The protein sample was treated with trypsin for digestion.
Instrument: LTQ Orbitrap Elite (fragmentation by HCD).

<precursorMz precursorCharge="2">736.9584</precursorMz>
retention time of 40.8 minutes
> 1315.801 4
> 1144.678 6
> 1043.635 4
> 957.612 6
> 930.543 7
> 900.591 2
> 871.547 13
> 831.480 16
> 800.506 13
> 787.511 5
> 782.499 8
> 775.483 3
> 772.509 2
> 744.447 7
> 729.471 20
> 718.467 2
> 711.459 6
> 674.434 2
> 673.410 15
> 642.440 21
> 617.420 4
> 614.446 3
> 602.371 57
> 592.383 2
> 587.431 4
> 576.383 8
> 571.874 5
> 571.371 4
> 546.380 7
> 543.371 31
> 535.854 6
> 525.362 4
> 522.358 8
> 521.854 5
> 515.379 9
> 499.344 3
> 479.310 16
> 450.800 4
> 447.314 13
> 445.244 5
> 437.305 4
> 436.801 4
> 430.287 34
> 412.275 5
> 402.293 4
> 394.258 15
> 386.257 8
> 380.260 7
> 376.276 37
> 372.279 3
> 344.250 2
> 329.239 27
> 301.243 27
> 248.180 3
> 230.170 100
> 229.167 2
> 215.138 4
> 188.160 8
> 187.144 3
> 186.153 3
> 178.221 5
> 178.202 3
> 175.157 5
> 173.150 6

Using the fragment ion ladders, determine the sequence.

Precursor m/z 736.9584 at 2+ works out to 1471.902 Da neutral mass.

From a start of water plus a proton (19.018), the y ions read from the C-terminal end:
y1 376.276: +357.258 = K(+229.16)
y3 602.371: +226.095 = possibly E + P
y4 673.410: +71.039 = A
y5 744.447: +71.037 = A
y6 831.480: +87.033 = S
y7 930.543: +99.063 = V
y8 1043.635: +113.092 = L/I
y9 1144.678: +101.043 = T
From the last y ion to the intact peptide (MH+): 328.23 = V with the terminal +229.16

The b-ion series, read from the N-terminus, with a start of 1.007 (one proton):
b1 329.239: +328.232 = V with the terminal +229.16
b2 430.287: +101.048 = T
b3 543.371: +113.084 = L/I
b4 642.440: +99.069 = V
b5 729.471: +87.031 = S
b6 800.506: +71.035 = A
b7 871.547: +71.041 = A
From the end of the b ladder to the whole peptide (MH+, less water): 583.35 = a stretch of undetermined residues

Combined: [TMT6plex]-VTLVSAA[gap 226.095]K[TMT6plex]. These steps give only the mass of each gap. L is written for L/I.

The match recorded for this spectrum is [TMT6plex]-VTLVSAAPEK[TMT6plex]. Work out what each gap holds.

226.095 Da is PE, whose residues add up to 226.095.
Peptide mass: 1471.902 Da (calculated).

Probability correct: 0.99
Peak labels:
- y1, 376.28
- y3, 602.37
- y4, 673.41
- y5, 744.45
- y6, 831.48
- y7, 930.54
- y8, 1043.64
- y9, 1144.68
- b1, 329.24
- b2, 430.29
- b3, 543.37
- b4, 642.44
- b5, 729.47
- b6, 800.51
- b7, 871.55
- b2-H2O, 412.28
- b3-H2O, 525.36
- b5-H2O, 711.46
- b6-H2O, 782.50
- a1, 301.24
- a2, 402.29
- a3, 515.38
- a4, 614.45
- a6, 772.51
- internal TL-CO, 187.14
- internal TL, 215.14
- cleaved tag, 230.17
Probably mixed in: [TMT6plex]-K[TMT6plex]AEIGIAM[Oxidation]GSGTAVAK[TMT6plex] (3+), giving y2 447.31, y3 546.38, y4 617.42, y5 718.47, y6 775.48, b3 787.51, b4 900.59, b5 957.61